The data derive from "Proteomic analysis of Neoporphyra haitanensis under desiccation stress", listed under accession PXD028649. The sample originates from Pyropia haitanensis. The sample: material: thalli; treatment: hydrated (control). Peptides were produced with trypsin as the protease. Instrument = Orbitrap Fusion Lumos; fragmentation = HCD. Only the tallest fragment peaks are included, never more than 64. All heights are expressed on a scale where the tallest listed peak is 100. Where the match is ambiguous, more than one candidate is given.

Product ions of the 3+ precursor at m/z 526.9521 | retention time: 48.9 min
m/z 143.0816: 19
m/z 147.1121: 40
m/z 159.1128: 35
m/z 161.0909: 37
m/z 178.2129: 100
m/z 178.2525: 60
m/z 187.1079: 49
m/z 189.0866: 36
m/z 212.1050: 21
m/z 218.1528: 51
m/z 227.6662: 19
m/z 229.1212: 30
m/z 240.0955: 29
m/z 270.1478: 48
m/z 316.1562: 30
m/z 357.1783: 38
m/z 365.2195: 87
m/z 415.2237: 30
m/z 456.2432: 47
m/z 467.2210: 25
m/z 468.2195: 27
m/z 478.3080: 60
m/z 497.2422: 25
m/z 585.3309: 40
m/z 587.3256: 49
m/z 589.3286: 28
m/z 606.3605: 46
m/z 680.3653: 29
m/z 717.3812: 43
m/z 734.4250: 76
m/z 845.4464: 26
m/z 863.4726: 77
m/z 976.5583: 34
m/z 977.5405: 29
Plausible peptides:
* STVSVELEQQLFAK (0.99)
Error: +2.8 ppm | Backbone bonds with an ion: 9 of 13 | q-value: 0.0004 | Order not shown by the fragments: S1-T2, V3-E6
Assignments:
m/z 365.2195: y3
m/z 863.4726: y7
m/z 734.4250: y6
m/z 478.3080: y4
m/z 218.1528: y2
m/z 187.1079: internal VS
m/z 270.1478: b3-H2O
m/z 456.2432: b5-H2O
m/z 606.3605: y5
m/z 717.3812: y6-NH3
m/z 147.1121: y1
m/z 357.1783: b4-H2O
m/z 161.0909: a2
m/z 189.0866: b2
m/z 159.1128: internal VS-CO
m/z 976.5583: y8
m/z 415.2237: internal VSVE
m/z 229.1212: internal VE
m/z 589.3286: y5-NH3
m/z 845.4464: y7-H2O